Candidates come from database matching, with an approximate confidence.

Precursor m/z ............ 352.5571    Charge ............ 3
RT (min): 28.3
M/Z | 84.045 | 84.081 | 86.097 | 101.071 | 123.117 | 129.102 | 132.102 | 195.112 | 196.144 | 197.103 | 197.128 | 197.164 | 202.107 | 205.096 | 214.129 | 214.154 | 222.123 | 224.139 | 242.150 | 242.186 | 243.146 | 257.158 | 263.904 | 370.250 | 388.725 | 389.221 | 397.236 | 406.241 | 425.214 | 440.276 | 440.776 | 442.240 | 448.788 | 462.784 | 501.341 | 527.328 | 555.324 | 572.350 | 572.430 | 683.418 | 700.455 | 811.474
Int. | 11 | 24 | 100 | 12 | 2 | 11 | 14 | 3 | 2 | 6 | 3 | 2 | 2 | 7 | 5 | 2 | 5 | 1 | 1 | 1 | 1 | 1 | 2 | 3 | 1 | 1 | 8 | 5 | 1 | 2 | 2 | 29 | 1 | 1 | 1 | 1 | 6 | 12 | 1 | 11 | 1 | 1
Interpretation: GRIDIKQLI - 99%
Mods: none; Elemental formula: C47H86N14O13; Cleavages seen: 6 of 8; Organism: Homo sapiens; Order not fixed by the main ion series: G1-R2, I3-D4
Peak assignments: Imm-L/I (86.097), b4 (442.240), Imm-K-NH3 (84.081), y1 (132.102), Imm-Q (101.071), b6 (683.418), Imm-Q-NH3 (84.045), b7-H2O^2+ (397.236), b5 (555.324), b2-NH3 (197.103), b7^2+ (406.241), b2 (214.129), int. QL-CO (214.154), a5 (527.328), b4-NH3 (425.214), y4 (501.341), b8^2+ (462.784), int. QL (242.150), b7 (811.474), int. IK (242.186), int. KQ (257.158)

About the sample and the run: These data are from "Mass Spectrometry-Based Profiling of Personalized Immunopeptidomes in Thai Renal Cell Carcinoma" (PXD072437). organism=Homo sapiens. Recorded for this sample: material: kidney tumour tissue; clinical group: renal cell carcinoma; extract: HLA class I immunopeptides (W6/32 immunoprecipitation); fraction: 5. Data were acquired on peptides that had not been treated with a protease. The instrument was Q Exactive HF.